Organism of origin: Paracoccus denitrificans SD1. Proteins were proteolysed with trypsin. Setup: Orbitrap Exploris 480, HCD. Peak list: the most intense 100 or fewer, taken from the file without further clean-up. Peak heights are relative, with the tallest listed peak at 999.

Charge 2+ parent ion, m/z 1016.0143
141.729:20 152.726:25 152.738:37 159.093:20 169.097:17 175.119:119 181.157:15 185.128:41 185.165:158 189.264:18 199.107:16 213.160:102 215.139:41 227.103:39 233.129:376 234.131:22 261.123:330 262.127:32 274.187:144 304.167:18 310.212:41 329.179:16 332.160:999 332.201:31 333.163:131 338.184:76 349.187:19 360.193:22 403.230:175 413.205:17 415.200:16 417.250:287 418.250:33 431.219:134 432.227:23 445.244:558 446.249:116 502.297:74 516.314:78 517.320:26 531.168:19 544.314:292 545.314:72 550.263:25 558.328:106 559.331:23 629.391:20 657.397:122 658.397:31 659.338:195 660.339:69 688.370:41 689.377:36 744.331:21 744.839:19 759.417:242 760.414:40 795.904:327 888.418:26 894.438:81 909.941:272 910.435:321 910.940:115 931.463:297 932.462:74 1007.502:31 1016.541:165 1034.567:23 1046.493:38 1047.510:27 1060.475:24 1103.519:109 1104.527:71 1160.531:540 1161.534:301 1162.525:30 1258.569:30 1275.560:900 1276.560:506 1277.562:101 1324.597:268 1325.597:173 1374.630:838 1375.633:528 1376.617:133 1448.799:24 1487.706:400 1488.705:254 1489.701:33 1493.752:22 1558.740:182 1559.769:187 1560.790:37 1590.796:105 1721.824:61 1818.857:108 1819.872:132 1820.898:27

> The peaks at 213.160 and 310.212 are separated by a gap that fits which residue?
The observed gap, 97.052, agrees with the residue mass of proline (P), 97.053.

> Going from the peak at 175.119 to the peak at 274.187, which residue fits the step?
The match is valine (V): gap 99.068, residue mass 99.068.

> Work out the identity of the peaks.
175.119,y1 +R
274.187,y2 +V
403.230,y3 +E
502.297,y4 +V
688.370,y5 +W
759.417,y6 +A
931.463,y8 +GD
1046.493,y9 +N[Deamidated]
1103.519,y10 +G
1160.531,y11 +G
1275.560,y12 +D
1374.630,y13 +V
1487.706,y14 +I
1558.740,y15 +A
1721.824,y16 +Y
1818.857,y17 +P
909.941,y17^2+
213.160,b2 +LV
310.212,b3 +P
544.314,b5 +YA
657.397,b6 +I
185.165,a2
516.314,a5
1007.502,precursor-NH3^2+
185.128,int. AI
233.129,int. PY-CO
261.123,int. PY
332.160,int. PYA
360.193,int. VPY
415.200,int. WVE
445.244,int. PYAI
659.338,int. PYAIVD
159.093,imm. W
234.131,int. PY-CO M+1
262.127,int. PY M+1
333.163,int. PYA M+1
446.249,int. PYAI M+1
517.320,a5 M+1
545.314,b5 M+1
658.397,b6 M+1
660.339,int. PYAIVD M+1
689.377,y5 M+1
760.414,y6 M+1
910.435,y17^2+ M+1
910.940,y17^2+ M+2
932.462,y8 M+1
1104.527,y10 M+1
1161.534,y11 M+1
1276.560,y12 M+1
1277.562,y12 M+2
1375.633,y13 M+1
1488.705,y14 M+1
1489.701,y14 M+2
1819.872,y17 M+1

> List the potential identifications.
LVPYAIVDGGN[Deamidated]GDAWVEVR
Posterior probability: 0.99

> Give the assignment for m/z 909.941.
The peak at m/z 909.941 is the ion y17^2+, which here means the last 17 residues (PYAIVDGGNGDAWVEVR), charge 2+.

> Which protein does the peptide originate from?
Chaperone protein DnaK (dnaK, A1B4E9), residues 87 to 105.

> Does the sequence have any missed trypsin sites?
Missed sites: 0.